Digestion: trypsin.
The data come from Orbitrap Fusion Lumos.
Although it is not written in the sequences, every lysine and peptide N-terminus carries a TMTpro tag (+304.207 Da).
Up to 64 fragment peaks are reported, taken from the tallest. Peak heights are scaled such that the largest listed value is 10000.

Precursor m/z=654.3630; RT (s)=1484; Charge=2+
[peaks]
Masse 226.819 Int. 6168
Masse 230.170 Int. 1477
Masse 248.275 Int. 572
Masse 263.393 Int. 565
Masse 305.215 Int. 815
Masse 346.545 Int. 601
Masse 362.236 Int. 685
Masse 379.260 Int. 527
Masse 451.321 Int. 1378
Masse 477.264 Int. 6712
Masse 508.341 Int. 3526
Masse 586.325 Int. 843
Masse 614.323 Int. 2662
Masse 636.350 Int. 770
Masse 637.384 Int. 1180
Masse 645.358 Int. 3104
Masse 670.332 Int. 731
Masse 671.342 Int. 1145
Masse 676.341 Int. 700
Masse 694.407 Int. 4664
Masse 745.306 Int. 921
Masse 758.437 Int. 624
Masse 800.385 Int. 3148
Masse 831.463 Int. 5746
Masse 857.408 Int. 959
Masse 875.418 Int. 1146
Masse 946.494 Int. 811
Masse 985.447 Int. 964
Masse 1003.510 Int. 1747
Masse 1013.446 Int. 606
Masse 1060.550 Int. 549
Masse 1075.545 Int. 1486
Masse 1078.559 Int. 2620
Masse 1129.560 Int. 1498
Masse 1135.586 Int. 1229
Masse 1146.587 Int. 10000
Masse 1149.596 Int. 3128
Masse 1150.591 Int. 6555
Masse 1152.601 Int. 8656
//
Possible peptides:
#1 GDHGEGK - 0.99
Mods: only the fixed ones
Molecular formula: C43[13C]14H92N12[15N]4O18
Error: -0.9 ppm
Matched intensity: 41%
Backbone bonds with an ion: 6 of 6
Annotation:
477.264 → b2
831.463 → y5
694.407 → y4
508.341 → y2
800.385 → b5
645.358 → precursor-H2O^2+
614.323 → b3
451.321 → y1
637.384 → y3
671.342 → b4
857.408 → b6
586.325 → a3
305.215 → tag ion
946.494 → y6
362.236 → b1